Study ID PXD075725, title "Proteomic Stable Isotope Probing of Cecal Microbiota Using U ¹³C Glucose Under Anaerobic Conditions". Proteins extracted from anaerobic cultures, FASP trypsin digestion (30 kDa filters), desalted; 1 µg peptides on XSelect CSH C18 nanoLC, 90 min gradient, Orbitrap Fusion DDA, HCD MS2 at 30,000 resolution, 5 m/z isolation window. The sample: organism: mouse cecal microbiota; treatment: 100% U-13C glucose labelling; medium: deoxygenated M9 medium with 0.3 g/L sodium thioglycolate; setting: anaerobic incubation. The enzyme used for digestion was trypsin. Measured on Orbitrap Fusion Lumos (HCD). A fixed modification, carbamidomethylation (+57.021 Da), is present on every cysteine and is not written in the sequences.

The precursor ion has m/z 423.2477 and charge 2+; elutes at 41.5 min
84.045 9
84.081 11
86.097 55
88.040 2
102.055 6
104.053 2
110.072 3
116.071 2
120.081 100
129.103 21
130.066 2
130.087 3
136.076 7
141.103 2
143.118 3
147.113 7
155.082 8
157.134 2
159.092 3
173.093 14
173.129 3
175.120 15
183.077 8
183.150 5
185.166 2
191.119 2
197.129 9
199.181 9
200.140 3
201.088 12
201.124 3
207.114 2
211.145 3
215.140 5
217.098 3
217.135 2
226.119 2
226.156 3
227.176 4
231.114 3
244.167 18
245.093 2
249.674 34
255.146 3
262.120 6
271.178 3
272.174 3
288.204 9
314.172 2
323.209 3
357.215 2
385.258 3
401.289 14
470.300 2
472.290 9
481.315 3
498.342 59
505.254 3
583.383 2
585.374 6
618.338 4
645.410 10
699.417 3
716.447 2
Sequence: EAFPLLR
Estimated confidence: 50%
Runners-up: EAFPLIR [50%]
Leucine and isoleucine cannot be told apart here.
Observed mass: 844.481 Da
Fragment assignments (top candidate): 84.045 (imm. E-H2O) | 86.097 (imm. L/I) | 102.055 (a1) | 120.081 (imm. F) | 173.093 (a2) | 175.120 (y1) | 183.077 (b2-H2O) | 183.150 (PL-CO internal) | 199.181 (LL-CO internal) | 201.088 (b2) | 211.145 (PL internal) | 227.176 (LL internal) | 249.674 (y4++) | 271.178 (y2-NH3) | 288.204 (y2) | 323.209 (y5++) | 401.289 (y3) | 481.315 (y4-NH3) | 498.342 (y4) | 645.410 (y5) | 699.417 (y6-NH3) | 716.447 (y6)